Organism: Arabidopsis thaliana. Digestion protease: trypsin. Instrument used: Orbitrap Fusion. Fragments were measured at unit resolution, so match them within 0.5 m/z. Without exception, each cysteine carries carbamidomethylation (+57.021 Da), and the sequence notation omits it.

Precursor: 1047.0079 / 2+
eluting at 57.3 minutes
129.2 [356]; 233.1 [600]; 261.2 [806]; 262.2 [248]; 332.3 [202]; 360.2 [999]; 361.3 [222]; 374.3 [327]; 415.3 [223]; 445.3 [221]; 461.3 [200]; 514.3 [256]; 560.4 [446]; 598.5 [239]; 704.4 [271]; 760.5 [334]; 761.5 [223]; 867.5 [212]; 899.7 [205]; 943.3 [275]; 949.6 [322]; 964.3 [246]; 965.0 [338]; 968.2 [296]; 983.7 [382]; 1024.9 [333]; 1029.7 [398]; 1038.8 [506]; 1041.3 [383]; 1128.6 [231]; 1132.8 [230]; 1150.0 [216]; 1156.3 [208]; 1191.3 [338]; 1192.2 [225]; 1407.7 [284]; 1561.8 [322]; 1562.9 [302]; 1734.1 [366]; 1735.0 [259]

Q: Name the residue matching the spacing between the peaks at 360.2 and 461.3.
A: They sit 101.1 apart, and that matches threonine (T) (residue mass 101.0).

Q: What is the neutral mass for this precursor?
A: Applying (m/z − 1.00728) × 2 yields 2092.001 Da.

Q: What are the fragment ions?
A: y1-H2O = 129.2, a2 = 233.1, y2 or b2 = 261.2, a3 = 332.3, b3 = 360.2, b3 13C = 361.3, y3 = 374.3, y4 = 445.3, b4 = 461.3, b5-H2O = 514.3, y5 = 560.4, y7 = 760.5, y16 2+ = 867.5, y10 = 1132.8, y14 = 1561.8, y14 13C = 1562.9, y16 = 1734.1, y16 13C = 1735.0

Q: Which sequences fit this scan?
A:
* M[+15.9949]IVTASNDLNEETVDALNK (confidence 99%)

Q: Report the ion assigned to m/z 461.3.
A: m/z 461.3 is labelled b4, which refers to the first 4 residues (MIVT), charge 1+.